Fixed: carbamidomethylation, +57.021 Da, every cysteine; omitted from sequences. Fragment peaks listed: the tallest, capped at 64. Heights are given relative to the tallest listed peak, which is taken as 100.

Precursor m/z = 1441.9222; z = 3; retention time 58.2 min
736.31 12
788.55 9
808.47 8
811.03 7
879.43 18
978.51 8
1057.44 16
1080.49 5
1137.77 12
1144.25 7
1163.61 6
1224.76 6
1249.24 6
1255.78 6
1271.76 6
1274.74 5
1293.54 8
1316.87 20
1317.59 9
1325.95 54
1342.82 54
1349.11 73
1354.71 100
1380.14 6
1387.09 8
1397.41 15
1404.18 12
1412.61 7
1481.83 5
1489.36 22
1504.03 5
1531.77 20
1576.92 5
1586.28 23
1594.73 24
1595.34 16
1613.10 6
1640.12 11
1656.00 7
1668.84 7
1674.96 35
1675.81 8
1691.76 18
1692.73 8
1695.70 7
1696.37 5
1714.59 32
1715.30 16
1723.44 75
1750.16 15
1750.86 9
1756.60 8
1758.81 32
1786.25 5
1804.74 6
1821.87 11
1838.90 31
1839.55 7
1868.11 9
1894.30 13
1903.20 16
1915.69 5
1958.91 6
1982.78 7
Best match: FDPCQCAPCPNNGRPTLSGTECLCVCQSGTYGENCEK (confidence 90%)
Modifications: only the fixed ones
Chemical formula: C172H267N53O64S7
Error: +3.1 ppm
Intensity explained: 53%
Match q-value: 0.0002
From protein: Complement component C6 (C6, P13671)
Taxon: Homo sapiens
Peak labels: y6+ (736.31), y9+ (1057.44), y13+ (1531.77), y14+ (1691.76), y15+ (1804.74), y23++ (1325.95), y26++ (1489.36), y28++ (1594.73), y29++ (1674.96), y30++ (1723.44), y31++ (1758.81), y32++ (1838.90), y33++ (1903.20), y34++ (1982.78), y35+++ (1354.71), b6+ (808.47), b7+ (879.43), b24++ (1397.41), y30-H2O++ (1714.59), y14+ M+1 (1692.73)

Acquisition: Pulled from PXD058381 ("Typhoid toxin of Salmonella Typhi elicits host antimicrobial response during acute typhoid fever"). The biological source of the sample is Homo sapiens. Sample details: material: blood plasma, immunodepleted of 14 abundant proteins. Protein digestion was performed with trypsin. Spectra were recorded on LTQ Orbitrap Elite using CID fragmentation. Fragment masses are of low resolution, good to about 0.5 m/z.